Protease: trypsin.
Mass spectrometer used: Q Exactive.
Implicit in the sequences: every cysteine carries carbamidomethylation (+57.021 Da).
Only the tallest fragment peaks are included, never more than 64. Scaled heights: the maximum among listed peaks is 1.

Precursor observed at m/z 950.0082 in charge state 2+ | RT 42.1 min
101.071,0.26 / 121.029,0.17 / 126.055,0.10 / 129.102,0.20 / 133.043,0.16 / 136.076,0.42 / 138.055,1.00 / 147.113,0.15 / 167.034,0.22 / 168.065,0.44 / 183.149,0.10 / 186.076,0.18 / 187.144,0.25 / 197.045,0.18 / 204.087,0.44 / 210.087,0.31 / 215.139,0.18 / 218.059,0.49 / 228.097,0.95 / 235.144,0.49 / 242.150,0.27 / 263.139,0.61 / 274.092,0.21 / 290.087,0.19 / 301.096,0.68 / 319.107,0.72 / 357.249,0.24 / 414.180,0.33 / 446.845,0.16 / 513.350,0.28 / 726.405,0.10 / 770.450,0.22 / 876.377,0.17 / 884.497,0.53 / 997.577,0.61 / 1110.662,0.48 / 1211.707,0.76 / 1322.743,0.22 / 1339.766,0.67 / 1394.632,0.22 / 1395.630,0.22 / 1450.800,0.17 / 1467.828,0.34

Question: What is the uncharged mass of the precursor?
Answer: Computed: 1898.002 Da. Method: (m/z − 1.00728) × 2.

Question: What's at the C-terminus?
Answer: The residue is lysine (K).

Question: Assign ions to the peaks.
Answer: y1 at 147.11 | y3 at 357.25 | y4 at 513.35 | y6 at 770.45 | y7 at 884.50 | y8 at 997.58 | y9 at 1110.66 | y10 at 1211.71 | y11 at 1339.77 | y12 at 1467.83 | b2 at 218.06 | b3 at 319.11 | y1-H2O at 129.10 | y11-NH3 at 1322.74 | y12-NH3 at 1450.80 | b3-H2O at 301.10 | b4-H2O at 414.18 | TL-CO internal at 187.14 | TL internal at 215.14 | LQ internal at 242.15 | immonium Q at 101.07 | immonium C(cam) at 133.04

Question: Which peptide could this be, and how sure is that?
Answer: GCTLQQTLLNQERPIK (confidence 99%)

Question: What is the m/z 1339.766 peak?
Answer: The peak at m/z 1339.766 comes from y11, that is, the last 11 residues (QTLLNQERPIK), charge 1+.